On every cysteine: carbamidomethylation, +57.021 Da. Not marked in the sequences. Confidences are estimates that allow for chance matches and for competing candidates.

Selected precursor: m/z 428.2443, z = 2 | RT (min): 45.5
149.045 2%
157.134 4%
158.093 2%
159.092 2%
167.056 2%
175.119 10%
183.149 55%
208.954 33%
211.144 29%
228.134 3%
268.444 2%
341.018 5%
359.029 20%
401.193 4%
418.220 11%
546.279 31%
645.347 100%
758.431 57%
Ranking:
1. PLVQWGR | 0.99
PTMs: none
Intensity explained: 81%
Bond coverage: 5 of 6
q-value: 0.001
Protein: Inactive ADP-ribosyltransferase ARH2 (Adprhl1, Q8BGK2)
Organism: Mus musculus
Matched peaks: y5 = 645.35, y6 = 758.43, a2 = 183.15, y4 = 546.28, b2 = 211.14, y3 = 418.22, y1 = 175.12, y3-17 = 401.19, int VQ = 228.13, W immonium = 159.09, y1-17 = 158.09

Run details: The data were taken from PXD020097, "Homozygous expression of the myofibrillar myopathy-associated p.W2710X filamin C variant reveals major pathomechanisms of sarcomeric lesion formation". Material from Mus musculus was analysed. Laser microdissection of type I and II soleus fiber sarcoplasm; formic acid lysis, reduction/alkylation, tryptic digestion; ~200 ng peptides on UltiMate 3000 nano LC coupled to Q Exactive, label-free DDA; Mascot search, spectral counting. Sample conditions: material: soleus muscle fiber sarcoplasm, laser-microdissected; extract: tryptic digest. Enzymatic digestion was performed using trypsin. Recorded on Q Exactive.